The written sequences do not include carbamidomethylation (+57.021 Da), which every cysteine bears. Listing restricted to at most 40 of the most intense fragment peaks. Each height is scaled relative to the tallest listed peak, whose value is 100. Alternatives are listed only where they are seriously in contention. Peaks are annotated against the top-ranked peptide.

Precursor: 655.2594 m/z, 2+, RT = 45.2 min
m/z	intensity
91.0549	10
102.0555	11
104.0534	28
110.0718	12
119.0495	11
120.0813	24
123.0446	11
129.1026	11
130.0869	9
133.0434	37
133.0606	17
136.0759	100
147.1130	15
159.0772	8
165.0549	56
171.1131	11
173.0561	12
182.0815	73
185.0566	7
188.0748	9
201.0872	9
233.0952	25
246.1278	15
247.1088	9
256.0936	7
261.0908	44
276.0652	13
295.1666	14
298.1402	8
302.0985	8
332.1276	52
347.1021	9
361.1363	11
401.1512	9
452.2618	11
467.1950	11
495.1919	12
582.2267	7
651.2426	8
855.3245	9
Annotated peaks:
102.06,immonium E
104.05,immonium M
133.04,immonium C(cam)
136.08,immonium Y
159.08,int. SA
182.08,y1
201.09,int. EA
233.10,a2
261.09,b2
276.07,int. DC
295.17,y2
332.13,b3
347.10,int. ADC
361.14,int. SSAD
467.20,a4
495.19,b4
582.23,b5
651.24,b6-H2O
855.32,b8
Candidates:
1. MEAYSSADCLY | 99%
Modified residues: only the fixed ones
Elemental formula: C55H80N12O21S2
Theoretical neutral mass: 1308.5002 Da
Precursor error: +3.1 ppm
Explained intensity: 63%
Bonds covered: 7 of 10
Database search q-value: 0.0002
Observed mass: 1308.504 Da
Order taken from the database: M1-E2, S6-D8

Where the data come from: Proteolysis: trypsin. The data were collected using HCD fragmentation.